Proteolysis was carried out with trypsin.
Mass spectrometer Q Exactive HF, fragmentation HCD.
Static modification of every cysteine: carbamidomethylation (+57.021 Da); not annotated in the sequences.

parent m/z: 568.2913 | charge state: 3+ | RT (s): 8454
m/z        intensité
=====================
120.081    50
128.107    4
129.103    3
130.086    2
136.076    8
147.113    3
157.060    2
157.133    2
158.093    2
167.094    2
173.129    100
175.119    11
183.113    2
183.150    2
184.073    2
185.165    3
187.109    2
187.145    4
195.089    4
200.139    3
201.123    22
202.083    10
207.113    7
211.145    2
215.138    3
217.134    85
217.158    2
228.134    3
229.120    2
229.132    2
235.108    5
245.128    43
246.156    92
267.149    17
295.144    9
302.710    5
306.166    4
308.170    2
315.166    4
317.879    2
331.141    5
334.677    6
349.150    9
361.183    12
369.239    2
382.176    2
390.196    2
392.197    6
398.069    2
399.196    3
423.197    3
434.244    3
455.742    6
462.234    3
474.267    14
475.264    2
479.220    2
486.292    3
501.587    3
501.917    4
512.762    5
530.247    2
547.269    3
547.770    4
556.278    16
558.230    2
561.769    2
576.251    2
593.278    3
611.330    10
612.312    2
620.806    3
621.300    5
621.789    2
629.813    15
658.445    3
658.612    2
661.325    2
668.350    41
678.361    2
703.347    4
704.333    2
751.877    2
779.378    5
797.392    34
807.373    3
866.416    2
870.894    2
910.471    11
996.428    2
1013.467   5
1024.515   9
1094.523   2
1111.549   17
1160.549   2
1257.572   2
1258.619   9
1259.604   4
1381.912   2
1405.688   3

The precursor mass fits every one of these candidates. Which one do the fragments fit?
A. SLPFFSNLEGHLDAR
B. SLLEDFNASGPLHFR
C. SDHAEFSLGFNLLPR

The answer is A, SLPFFSNLEGHLDAR. Matched b and y ions stand at 22 for A, 3 for B and 1 for C.

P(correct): 99%
Fragment assignments:
  173.129 a2
  246.156 y2
  217.134 internal PF-CO
  120.081 imm. F
  245.128 internal PF
  668.350 y6
  797.392 y7
  201.123 b2
  1111.549 y10
  267.149 internal FF-CO
  556.278 y10++
  629.813 y11++
  474.267 y4
  361.183 y3
  910.471 y8
  175.119 y1
  202.083 internal SN
  611.330 y5
  295.144 internal FF
  349.150 internal FSN
  1024.515 y9
  1258.619 y11
  207.113 internal FS-CO
  455.742 y8++
  392.197 internal PFF
  334.677 y6++
  779.378 y7-H2O
  512.762 y9++
  331.141 internal FSN-H2O
  621.300 y11-NH3++
  235.108 internal FS
  315.166 internal SNL
  703.347 y12++
  306.166 y5++
  501.917 y13+++ iso1
  195.089 internal GH
  547.770 y10-NH3++
  462.234 internal FSNL
  501.587 y13+++
  620.806 y11-H2O++
  200.139 internal NL-CO
  1405.688 y12
  547.269 y10-H2O++
  423.197 internal GHLD
  228.134 internal NL
  399.196 y7++
  382.176 internal FFS
  183.150 internal LP-CO
  167.094 internal GH-CO
  158.093 y1-NH3
  751.877 y13++
  211.145 internal LP
  183.113 b2-H2O
  229.132 y2-NH3
  1094.523 y10-NH3
  308.170 internal GHL
  229.120 internal LD
  390.196 y7-H2O++
  184.073 internal SN-H2O